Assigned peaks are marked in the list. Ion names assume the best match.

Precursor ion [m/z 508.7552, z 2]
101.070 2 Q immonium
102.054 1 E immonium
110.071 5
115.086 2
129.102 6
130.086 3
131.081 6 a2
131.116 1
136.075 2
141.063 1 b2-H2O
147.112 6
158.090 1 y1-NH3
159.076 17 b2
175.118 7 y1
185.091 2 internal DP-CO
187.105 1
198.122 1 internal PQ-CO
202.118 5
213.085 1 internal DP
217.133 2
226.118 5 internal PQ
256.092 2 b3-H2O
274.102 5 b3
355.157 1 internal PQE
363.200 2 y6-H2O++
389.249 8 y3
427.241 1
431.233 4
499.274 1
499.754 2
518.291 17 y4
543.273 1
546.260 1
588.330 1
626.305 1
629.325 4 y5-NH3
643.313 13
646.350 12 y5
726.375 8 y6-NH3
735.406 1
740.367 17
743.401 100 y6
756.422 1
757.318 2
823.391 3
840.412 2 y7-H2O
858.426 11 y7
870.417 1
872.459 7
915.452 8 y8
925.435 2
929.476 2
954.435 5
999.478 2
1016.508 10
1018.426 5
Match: TGDPQETLR (almost certain)
Mass error: +2.4 ppm; Intensity explained: 66%; Bond coverage: 7 of 8; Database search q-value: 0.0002

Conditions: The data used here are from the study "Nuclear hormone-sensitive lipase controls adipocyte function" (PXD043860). This one is from Homo sapiens. Enzymatic digestion was performed using trypsin. Instrument: Q Exactive. Multiply charged fragments may be listed at their singly charged m/z, since the data were charge-deconvoluted.